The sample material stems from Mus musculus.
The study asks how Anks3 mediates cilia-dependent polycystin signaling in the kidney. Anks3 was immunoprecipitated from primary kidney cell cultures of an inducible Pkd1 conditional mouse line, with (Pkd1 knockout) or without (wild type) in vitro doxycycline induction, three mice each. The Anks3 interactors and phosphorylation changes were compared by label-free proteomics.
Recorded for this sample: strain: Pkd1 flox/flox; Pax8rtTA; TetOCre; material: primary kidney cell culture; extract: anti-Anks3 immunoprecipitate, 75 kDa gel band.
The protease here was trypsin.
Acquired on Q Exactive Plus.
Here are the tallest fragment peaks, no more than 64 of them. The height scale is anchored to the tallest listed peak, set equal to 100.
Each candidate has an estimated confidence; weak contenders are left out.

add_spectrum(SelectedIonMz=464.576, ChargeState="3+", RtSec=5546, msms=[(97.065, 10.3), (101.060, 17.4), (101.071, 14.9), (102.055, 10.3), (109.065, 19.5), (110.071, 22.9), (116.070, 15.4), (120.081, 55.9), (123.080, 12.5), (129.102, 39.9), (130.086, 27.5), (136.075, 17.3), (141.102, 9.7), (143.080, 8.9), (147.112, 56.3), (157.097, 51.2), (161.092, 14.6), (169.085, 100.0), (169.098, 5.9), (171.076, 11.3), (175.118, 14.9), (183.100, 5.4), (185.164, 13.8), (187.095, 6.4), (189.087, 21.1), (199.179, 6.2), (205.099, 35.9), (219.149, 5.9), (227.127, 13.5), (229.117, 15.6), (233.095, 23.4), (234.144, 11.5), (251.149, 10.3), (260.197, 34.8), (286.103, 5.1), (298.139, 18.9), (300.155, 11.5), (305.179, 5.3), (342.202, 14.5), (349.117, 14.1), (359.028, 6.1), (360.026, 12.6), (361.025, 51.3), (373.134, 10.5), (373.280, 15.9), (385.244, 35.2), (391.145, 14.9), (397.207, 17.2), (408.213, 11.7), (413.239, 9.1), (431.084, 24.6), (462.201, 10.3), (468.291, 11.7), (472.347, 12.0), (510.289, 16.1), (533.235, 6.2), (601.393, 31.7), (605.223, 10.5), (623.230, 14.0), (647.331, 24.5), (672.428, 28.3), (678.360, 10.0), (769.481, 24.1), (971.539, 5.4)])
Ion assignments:
imm E: 102.055
y1-H2O: 129.102
y1-NH3: 130.086
y1: 147.112
a2: 205.099
b2: 233.095
y2: 260.197
int. PAE: 298.139
int. AEV: 300.155
int. EVL: 342.202
y3: 373.280
y7^2: 385.244
int. STSD: 391.145
int. PAEV: 397.207
int. AEVL: 413.239
y4: 472.347
int. PAEVL: 510.289
y5: 601.393
b6-H2O: 605.223
b6: 623.230
y6: 672.428
y7: 769.481
y9: 971.539
Possible identities:
  TMSTSDPAEVLIK, secure
Intensity explained: 41%; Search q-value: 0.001; Protein: Protein LYRIC (Mtdh, Q80WJ7); Neutral mass: 1390.706 Da